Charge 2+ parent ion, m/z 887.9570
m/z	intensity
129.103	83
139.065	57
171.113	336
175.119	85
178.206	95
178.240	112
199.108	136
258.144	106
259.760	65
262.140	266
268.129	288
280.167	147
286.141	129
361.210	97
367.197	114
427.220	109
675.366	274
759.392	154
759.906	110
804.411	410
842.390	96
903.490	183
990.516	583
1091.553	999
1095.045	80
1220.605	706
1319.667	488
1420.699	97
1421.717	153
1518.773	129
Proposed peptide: VASPTVETSVESNIVDK (almost certain)
Mods: none
Share of listed intensity explained: 81%
Bonds covered: 12 of 16
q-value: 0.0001
Species: Trichoplusia ni
Order not fixed by the main ion series: V1-A2, S12-I14, D16-K17
Peaks accounted for:
129.103	y1-H2O
171.113	b2
199.108	int. PT
258.144	b3
262.140	y2
268.129	int. SPT-H2O
286.141	int. SPT
361.210	y3
427.220	int. PTVE
675.366	y6
759.392	y14²⁺
804.411	y7
903.490	y8
990.516	y9
1091.553	y10
1220.605	y11
1319.667	y12
1420.699	y13

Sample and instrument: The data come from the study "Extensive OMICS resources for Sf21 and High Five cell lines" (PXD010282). The study covers Spodoptera frugiperda and Trichoplusia ni. Sample conditions: strain: High Five; material: cells; extract: tryptic peptides, high pH reversed-phase prefractionated; method: MaxQuant Andromeda peak list, HCD FTMS. The proteins underwent trypsin digestion. The peak lists were processed by MaxQuant, which moves fragments of known charge to their 1+ m/z.